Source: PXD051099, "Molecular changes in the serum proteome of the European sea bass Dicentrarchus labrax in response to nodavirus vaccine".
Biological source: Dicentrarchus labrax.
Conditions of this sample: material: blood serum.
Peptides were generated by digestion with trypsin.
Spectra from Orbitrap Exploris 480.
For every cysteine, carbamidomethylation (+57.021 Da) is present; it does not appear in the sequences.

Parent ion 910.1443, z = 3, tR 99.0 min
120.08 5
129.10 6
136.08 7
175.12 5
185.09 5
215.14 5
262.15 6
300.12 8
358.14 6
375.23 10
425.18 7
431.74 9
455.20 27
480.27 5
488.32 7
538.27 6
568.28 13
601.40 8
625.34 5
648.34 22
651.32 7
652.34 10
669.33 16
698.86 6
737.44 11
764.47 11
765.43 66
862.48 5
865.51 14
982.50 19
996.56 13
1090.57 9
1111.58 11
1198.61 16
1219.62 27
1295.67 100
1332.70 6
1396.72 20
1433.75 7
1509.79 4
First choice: KVNFYIPPMEITPSDMTYLILSR
Estimated confidence: confident
Molecular formula: C126H198N28O35S2 | Monoisotopic mass: 2727.4016 Da | Precursor mass error: +3.5 ppm | Intensity explained: 97% | Bonds covered: 18 of 22 | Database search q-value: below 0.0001 | Protein match: Complement C3 (LOC127354389, A0A8C4HN87) | Measured neutral mass: 2727.411 Da | Order not fixed by the main ion series: K1-Y5
Peak identities: y11 at 1295.67 | b6 at 765.43 | internal PPME at 455.20 | b10 at 1219.62 | y11++ at 648.34 | y12 at 1396.72 | y17++ at 982.50 | y10 at 1198.61 | internal PPMEIT at 669.33 | y7 at 865.51 | y8 at 996.56 | internal PPMEI at 568.28 | y9 at 1111.58 | a6 at 737.44 | y6 at 764.47 | b5 at 652.34 | y3 at 375.23 | b7++ at 431.74 | b9 at 1090.57 | internal PSD at 300.12 | y5 at 601.40 | y4 at 488.32 | internal NFY at 425.18 | b12 at 1433.75 | imm(Y) at 136.08 | y12++ at 698.86 | y2 at 262.15 | internal NFYI at 538.27 | internal PME at 358.14 | b11 at 1332.70 | b7 at 862.48 | internal IT at 215.14 | y1 at 175.12 | imm(F) at 120.08 | b8++ at 480.27 | internal PS at 185.09 | y13 at 1509.79